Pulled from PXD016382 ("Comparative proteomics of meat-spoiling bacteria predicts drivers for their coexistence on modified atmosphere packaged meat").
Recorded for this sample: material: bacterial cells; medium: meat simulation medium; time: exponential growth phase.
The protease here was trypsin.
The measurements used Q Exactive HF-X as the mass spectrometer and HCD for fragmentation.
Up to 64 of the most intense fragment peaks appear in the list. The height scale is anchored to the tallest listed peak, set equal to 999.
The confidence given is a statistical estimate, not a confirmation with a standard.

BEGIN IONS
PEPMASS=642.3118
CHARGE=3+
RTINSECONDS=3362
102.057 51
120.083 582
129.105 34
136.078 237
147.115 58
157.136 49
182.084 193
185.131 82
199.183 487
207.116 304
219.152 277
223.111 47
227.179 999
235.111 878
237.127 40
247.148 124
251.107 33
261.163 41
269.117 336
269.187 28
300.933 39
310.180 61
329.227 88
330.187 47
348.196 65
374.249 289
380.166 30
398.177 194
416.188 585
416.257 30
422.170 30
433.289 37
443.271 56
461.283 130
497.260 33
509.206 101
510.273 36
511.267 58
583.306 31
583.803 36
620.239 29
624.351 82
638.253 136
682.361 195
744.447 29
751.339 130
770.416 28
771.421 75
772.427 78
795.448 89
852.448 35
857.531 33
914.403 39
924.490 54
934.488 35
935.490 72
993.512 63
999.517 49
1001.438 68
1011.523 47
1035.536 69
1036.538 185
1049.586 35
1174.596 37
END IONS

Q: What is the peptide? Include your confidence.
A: RPALEDIESYLESC(+57.02)DK
Match probability: 0.99

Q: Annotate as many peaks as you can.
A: 147.115 y1, 509.206 y4, 638.253 y5, 751.339 y6, 914.403 y7, 1001.438 y8, 682.361 b6, 795.448 b7, 924.490 b8, 1011.523 b9, 1174.596 b10, 129.105 y1-H2O, 620.239 y5-H2O, 993.512 b9-H2O, 497.260 b9-H2O++, 102.057 immonium E, 136.078 immonium Y

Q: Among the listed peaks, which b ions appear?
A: b6, b7, b8, b9 and b10.

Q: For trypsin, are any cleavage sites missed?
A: Count: 0.

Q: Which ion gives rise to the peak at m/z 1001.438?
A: Peak at m/z 1001.438, assigned y8: the last 8 residues (SYLESCDK), charge 1+.